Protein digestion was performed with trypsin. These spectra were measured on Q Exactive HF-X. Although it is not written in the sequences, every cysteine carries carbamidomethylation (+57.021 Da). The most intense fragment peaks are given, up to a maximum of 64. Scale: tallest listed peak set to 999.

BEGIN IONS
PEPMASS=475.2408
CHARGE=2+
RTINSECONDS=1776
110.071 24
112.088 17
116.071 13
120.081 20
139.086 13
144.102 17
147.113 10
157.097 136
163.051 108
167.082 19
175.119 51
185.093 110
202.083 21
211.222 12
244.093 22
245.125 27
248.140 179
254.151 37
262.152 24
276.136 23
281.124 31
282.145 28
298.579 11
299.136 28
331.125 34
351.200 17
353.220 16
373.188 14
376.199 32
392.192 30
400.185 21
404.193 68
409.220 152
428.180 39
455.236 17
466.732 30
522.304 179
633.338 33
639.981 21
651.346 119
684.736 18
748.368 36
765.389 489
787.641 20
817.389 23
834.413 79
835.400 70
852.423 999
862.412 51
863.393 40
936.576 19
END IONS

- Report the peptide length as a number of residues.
  8 residues long.

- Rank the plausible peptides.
  PSNEIFSR, 99%

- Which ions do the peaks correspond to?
  175.119,y1
262.152,y2
409.220,y3
522.304,y4
651.346,y5
765.389,y6
852.423,y7
185.093,b2
299.136,b3
428.180,b4
245.125,y2-NH3
392.192,y3-NH3
633.338,y5-H2O
748.368,y6-NH3
834.413,y7-H2O
835.400,y7-NH3
167.082,b2-H2O
281.124,b3-H2O
157.097,a2
400.185,a4
466.732,p-NH3(2+)
202.083,internal SN
244.093,internal NE
331.125,internal SNE
112.088,immonium R-NH3
120.081,immonium F